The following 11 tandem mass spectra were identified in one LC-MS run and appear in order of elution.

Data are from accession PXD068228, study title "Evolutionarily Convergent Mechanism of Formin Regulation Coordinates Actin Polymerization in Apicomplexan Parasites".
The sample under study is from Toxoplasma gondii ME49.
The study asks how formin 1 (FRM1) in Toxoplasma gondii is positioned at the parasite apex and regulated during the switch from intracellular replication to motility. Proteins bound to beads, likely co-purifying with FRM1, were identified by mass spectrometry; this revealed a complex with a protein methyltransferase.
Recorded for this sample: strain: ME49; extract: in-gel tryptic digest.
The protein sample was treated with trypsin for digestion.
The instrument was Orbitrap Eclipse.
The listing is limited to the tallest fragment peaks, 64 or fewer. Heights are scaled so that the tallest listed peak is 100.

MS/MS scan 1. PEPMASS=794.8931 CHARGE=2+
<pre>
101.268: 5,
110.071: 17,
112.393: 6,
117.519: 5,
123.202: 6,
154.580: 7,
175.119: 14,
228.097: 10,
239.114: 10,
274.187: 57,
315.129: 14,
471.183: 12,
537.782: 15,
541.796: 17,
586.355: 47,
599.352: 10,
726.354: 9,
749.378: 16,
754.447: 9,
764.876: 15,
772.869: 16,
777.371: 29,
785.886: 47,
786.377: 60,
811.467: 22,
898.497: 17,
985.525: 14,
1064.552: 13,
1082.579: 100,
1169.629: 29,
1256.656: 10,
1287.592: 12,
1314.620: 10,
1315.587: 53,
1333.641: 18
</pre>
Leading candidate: ASSSSSPSSGPAPGTIAK
Confidence: highly likely
Identified fragments:
1082.579 y12
786.377 precursor-NH3++
586.355 y6
785.886 precursor-H2O++
1169.629 y13
811.467 y9
541.796 y12++
898.497 y10
985.525 y11
315.129 b4-H2O
228.097 b3-H2O
1256.656 y14
754.447 y8

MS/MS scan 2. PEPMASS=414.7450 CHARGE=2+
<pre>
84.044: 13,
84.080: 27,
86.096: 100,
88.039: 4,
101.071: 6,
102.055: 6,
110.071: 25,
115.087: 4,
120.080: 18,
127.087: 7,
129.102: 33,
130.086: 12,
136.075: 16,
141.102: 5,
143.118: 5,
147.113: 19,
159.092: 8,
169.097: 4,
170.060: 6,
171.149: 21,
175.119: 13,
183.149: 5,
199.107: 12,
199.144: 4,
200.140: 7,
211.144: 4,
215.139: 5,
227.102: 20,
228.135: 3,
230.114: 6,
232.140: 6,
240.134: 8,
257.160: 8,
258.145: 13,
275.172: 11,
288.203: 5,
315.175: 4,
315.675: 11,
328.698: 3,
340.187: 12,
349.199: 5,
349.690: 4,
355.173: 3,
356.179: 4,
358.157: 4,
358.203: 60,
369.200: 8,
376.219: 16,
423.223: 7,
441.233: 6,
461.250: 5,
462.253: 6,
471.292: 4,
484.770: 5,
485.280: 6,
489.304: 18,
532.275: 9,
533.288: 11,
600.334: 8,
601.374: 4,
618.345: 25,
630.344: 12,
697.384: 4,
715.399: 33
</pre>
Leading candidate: IPELTQK
Confidence: almost certain
Identified fragments:
86.096 Imm-L/I
358.203 y6++
715.399 y6
129.102 y1-H2O
84.080 Imm-K-NH3
618.345 y5
227.102 int. PE
147.113 y1
489.304 y4
376.219 y3
258.145 y2-NH3
84.044 Imm-E-H2O
130.086 y1-NH3
199.107 int. PE-CO
340.187 b3
275.172 y2
257.160 y2-H2O
600.334 y5-H2O
102.055 Imm-E
101.071 Imm-Q
230.114 int. TQ
441.233 int. PELT
183.149 a2
215.139 int. LT
349.199 y6-H2O++
697.384 y6-H2O
211.144 b2
471.292 y4-H2O
349.690 y6-NH3++

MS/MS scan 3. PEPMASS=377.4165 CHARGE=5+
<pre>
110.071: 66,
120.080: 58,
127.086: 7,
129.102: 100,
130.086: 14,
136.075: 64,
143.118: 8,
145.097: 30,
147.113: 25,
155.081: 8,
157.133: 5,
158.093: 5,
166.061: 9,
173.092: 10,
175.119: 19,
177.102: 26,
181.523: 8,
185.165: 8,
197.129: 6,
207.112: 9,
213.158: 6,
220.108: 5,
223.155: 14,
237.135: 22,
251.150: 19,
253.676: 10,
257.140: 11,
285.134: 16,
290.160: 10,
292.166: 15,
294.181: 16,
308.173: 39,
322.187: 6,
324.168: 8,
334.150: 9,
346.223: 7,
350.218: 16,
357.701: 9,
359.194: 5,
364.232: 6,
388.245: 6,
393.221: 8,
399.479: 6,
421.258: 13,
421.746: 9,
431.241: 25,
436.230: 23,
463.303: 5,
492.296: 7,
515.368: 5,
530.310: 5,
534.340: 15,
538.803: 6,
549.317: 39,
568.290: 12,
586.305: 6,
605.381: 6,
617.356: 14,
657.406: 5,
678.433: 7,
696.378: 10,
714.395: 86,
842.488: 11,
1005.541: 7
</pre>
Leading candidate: TAVHLLATAYKPSVHFK
Confidence: almost certain
Identified fragments:
129.102 y1-H2O
714.395 y6
110.071 Imm-H
136.075 Imm-Y
120.080 Imm-F
308.173 int. AVH
145.097 a2
147.113 y1
431.241 y3
237.135 int. VH
251.150 int. HL
285.134 int. HF
294.181 y2
350.218 int. VHL
292.166 int. YK
130.086 y1-NH3
223.155 int. HL-CO
421.258 int. AVHL
568.290 int. PSVHF
842.488 y7
257.140 y4-NH3++
696.378 y6-H2O
173.092 b2
421.746 y7++
357.701 y6++
393.221 y10+++
155.081 b2-H2O
324.168 int. SVH
1005.541 y8
364.232 int. HLL
538.803 y9++
463.303 int. VHLL
530.310 y4

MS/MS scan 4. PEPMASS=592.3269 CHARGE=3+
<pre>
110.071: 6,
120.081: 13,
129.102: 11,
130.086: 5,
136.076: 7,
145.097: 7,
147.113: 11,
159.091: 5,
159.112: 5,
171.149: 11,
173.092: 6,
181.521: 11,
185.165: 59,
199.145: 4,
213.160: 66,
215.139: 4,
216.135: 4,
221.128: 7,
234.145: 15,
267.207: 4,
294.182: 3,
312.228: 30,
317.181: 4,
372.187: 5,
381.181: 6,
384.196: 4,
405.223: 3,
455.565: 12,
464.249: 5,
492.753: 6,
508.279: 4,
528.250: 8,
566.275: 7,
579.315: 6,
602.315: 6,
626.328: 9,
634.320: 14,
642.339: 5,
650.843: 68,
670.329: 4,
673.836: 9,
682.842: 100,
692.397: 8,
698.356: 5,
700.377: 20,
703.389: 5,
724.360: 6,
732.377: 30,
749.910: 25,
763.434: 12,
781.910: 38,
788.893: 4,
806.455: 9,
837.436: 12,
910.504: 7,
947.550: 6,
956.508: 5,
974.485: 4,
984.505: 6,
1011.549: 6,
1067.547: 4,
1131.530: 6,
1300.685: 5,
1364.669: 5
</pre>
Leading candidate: VLVVPHRFEGIFM[Oxidation]SK
Confidence: almost certain
Identified fragments:
682.842 y11++
650.843 y11-CH4SO++
213.160 b2
185.165 a2
781.910 y13++
732.377 y12++
312.228 b3
749.910 y13-CH4SO++
700.377 y12-CH4SO++
234.145 y2
634.320 y10++
120.081 Imm-F
129.102 y1-H2O
147.113 y1
171.149 int. VV-CO
673.836 y11-H2O++
528.250 y4
381.181 y3
110.071 Imm-H
602.315 y10-CH4SO++
1300.685 y11-CH4SO
464.249 y4-CH4SO
1364.669 y11
698.356 y6
130.086 y1-NH3
317.181 y3-CH4SO
216.135 y2-H2O
199.145 int. VV

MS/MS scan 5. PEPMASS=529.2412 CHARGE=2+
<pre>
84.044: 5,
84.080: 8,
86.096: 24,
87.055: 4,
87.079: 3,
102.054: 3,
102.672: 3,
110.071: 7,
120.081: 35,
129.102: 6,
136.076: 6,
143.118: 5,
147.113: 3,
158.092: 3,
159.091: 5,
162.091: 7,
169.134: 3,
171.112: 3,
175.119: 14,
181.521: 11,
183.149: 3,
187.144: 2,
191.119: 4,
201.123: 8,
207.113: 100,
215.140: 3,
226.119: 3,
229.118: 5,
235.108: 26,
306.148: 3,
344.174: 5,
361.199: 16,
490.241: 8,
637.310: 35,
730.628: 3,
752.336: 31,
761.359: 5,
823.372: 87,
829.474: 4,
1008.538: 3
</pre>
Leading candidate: SFADFEWR
Confidence: almost certain
Identified fragments:
207.113 a2
823.372 y6
637.310 y4
120.081 Imm-F
752.336 y5
235.108 b2
361.199 y2
175.119 y1
490.241 y3
344.174 y2-NH3
159.091 Imm-W
84.044 Imm-E-H2O
102.054 Imm-E
158.092 y1-NH3
306.148 b3

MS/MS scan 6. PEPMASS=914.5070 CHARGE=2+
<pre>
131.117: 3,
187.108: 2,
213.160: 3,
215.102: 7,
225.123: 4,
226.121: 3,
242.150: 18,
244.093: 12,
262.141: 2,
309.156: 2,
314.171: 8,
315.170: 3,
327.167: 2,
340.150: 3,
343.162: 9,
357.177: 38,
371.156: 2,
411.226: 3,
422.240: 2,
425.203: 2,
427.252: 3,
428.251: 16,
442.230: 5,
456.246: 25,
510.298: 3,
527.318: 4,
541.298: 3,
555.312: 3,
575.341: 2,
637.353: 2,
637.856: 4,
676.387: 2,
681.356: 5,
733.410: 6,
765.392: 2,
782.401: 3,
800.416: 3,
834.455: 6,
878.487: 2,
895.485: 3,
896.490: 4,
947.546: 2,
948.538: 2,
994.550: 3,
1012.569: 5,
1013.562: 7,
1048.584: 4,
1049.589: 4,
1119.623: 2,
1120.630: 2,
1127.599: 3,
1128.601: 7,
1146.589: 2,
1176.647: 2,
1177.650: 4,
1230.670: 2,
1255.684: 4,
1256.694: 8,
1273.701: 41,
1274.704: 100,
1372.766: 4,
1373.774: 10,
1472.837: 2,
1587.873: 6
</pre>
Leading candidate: LQDVVPGATLTGTTLVDK
Confidence: almost certain
Identified fragments:
1273.701 y13
357.177 b3
456.246 b4
242.150 b2
428.251 a4
343.162 int. QDV
314.171 int. DVV
733.410 y7
834.455 y8
442.230 int. QDVV
527.318 a5
1049.589 y10 iso1
1255.684 y13-H2O
1372.766 y14
225.123 b2-NH3
1048.584 y10
555.312 b5
226.121 int. PGA
411.226 int. DVVP
340.150 b3-NH3
994.550 b10
541.298 int. PGATLT
1176.647 y12
262.141 y2
327.167 int. PGAT
637.353 y13++
1119.623 y11
1120.630 y11 iso1
676.387 y6
947.546 y9
575.341 y5

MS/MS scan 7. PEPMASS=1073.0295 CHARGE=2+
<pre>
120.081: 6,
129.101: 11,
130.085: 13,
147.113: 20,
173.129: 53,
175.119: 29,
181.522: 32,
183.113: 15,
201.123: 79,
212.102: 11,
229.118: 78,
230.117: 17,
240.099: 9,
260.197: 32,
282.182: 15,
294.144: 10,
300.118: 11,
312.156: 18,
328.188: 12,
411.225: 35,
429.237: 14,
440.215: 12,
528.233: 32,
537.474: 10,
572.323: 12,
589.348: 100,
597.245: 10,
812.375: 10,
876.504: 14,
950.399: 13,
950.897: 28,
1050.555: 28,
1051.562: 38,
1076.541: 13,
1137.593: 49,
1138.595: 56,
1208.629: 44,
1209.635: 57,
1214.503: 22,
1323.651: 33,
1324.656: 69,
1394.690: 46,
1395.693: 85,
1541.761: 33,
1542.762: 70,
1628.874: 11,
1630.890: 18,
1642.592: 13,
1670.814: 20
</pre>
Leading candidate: SISSTQFADASSSSSLPGFLR
Confidence: almost certain
Identified fragments:
589.348 y5
201.123 b2
1209.635 y12 iso1
1138.595 y11 iso1
173.129 a2
1137.593 y11
1394.690 y14
1208.629 y12
1541.761 y15
1323.651 y13
175.119 y1
1050.555 y10
183.113 b2-H2O
876.504 y8
572.323 y5-NH3
120.081 Imm-F

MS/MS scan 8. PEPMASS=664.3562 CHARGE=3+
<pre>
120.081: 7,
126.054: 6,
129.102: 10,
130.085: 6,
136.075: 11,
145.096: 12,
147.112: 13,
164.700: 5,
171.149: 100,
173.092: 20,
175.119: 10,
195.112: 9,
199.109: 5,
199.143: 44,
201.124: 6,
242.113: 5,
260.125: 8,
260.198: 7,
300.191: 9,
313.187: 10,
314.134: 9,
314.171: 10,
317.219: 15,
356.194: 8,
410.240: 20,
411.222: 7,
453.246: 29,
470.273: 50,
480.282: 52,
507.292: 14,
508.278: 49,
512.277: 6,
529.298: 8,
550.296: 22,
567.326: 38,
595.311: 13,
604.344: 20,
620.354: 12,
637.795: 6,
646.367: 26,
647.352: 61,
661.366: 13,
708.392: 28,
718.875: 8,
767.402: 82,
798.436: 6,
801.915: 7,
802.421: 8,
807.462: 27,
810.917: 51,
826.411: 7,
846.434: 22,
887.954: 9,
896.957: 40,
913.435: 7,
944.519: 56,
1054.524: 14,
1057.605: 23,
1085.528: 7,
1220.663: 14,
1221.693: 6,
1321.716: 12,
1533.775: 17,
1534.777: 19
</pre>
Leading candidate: VVTASPDTYLHVIDYGLK
Confidence: almost certain
Identified fragments:
171.149 a2
767.402 y13++
944.519 y8
480.282 y4
810.917 y14++
199.143 b2
896.957 y16++
708.392 y6
807.462 y7
1057.605 y9
846.434 y15++
173.092 int. TA
317.219 y3
1220.663 y10
147.112 y1
595.311 y5
661.366 y11++
145.096 int. TA-CO
1321.716 y11
136.075 Imm-Y
129.102 y1-H2O
887.954 y16-H2O++
314.134 int. PDT
300.191 b3
260.125 int. TAS
718.875 y12++
802.421 y14-H2O++ iso1
260.198 y2
801.915 y14-H2O++
130.085 y1-NH3
201.124 int. VT
242.113 int. TAS-H2O

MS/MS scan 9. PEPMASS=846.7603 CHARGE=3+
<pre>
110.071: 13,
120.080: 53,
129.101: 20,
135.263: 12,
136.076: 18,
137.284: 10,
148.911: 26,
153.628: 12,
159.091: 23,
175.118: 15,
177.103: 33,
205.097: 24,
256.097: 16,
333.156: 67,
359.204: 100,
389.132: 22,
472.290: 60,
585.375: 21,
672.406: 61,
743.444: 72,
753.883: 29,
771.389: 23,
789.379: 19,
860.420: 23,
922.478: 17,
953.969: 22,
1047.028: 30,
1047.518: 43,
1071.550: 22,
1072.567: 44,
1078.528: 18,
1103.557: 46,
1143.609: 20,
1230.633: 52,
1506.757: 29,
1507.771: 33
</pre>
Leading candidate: FAPTTTTTSVAMVSADDVASLLPSR
Confidence: highly likely
Identified fragments:
359.204 y3
743.444 y7
672.406 y6
472.290 y4
120.080 Imm-F
1230.633 y12
1103.557 y22-NH3++
1072.567 y10
389.132 int. SADD
585.375 y5
1143.609 y11
175.118 y1

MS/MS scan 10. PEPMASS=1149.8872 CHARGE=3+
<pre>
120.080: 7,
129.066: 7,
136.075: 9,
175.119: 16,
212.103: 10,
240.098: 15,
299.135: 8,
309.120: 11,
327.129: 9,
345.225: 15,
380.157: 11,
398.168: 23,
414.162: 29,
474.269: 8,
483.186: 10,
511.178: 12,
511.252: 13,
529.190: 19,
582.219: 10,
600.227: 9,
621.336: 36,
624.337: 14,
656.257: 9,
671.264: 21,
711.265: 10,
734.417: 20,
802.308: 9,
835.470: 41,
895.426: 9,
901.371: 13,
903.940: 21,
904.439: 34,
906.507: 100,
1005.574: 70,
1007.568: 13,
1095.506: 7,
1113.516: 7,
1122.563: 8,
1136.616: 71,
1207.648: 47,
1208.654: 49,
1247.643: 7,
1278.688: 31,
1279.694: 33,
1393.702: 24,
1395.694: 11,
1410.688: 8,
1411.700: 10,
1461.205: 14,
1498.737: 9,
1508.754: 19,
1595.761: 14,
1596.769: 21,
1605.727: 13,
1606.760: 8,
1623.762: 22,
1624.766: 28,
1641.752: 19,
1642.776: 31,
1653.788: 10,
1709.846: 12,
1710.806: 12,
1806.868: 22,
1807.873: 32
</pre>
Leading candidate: EQSALLLSAHSDSASGSPGGSDDAAMVATIFEVAR
Confidence: almost certain
Identified fragments:
906.507 y8
1136.616 y10
1005.574 y9
1208.654 y11 iso1
1207.648 y11
835.470 y7
621.336 y5
904.439 y18++ iso1
1279.694 y12 iso1
1807.873 y18 iso1
1278.688 y12
414.162 int. PGGSD
1624.766 b17-NH3
1393.702 y13
398.168 b4-H2O
1623.762 b17-H2O
1806.868 y18
903.940 y18++
1596.769 y15 iso1
734.417 y6
529.190 int. PGGSDD
1508.754 y14
175.119 y1
240.098 b2-H2O
345.225 y3
1595.761 y15
624.337 b6-H2O
511.252 b5-H2O
1411.700 b14 iso1
212.103 int. PGG
327.129 b3-H2O
895.426 y18-NH3++
474.269 y4
299.135 int. GSPG
1410.688 b14
120.080 Imm-F

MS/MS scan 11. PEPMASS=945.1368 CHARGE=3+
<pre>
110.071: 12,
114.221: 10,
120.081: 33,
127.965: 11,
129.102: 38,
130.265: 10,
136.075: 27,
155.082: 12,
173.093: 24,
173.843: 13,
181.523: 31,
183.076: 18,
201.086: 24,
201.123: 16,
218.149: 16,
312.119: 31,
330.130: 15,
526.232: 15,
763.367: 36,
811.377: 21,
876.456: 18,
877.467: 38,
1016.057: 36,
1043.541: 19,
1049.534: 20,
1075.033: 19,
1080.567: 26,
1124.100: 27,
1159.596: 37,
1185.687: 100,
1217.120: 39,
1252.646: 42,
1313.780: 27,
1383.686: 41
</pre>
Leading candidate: EAEADASEGADMLMVKPGLPYLDVLAK
Confidence: highly likely
Identified fragments:
1185.687 y11
1252.646 y24++
1217.120 y23++
129.102 y1-H2O
1159.596 y22++
1016.057 y19++
312.119 b3-H2O
1313.780 y12
1124.100 y21++
136.075 Imm-Y
1080.567 y20++
201.086 b2
173.093 a2
183.076 b2-H2O
201.123 y2-NH3
218.149 y2
330.130 b3
155.082 int. PG